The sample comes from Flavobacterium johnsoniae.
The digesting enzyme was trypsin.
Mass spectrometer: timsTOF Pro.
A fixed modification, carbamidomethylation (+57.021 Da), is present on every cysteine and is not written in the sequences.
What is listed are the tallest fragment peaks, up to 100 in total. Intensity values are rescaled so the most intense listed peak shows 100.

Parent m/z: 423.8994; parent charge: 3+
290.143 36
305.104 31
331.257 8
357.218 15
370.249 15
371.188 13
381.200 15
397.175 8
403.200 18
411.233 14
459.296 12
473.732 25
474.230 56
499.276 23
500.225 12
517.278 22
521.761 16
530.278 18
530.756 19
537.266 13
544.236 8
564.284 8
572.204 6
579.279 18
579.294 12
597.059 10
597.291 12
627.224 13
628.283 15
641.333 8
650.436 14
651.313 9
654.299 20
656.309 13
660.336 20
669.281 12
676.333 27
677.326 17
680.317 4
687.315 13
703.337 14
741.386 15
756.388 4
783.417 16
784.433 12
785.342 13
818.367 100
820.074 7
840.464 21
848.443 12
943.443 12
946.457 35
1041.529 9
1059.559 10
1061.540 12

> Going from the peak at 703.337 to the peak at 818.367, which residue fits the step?
The peaks are 115.030 apart, matching aspartate (D) with residue mass 115.027.

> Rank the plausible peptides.
1. IPIKDGENIDR (0.99)

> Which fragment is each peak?
y7 = 818.367, y2 = 290.143, y8 = 946.457, y8++ = 473.732, y4 = 517.278, y9++ = 530.278, y9-NH3++ = 521.761, y6 = 703.337, y9 = 1059.559, y9-H2O = 1041.529

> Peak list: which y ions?
y2, y4, y6, y7, y8 and y9.

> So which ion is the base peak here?
That's y7 at m/z 818.367, in other words the last 7 residues (DGENIDR), charge 1+.

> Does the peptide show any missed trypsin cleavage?
The missed-cleavage count is 1, with no cut after K4.

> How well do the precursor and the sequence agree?
The calculated m/z equals 423.8981; accordingly, the error equals +3.1 ppm.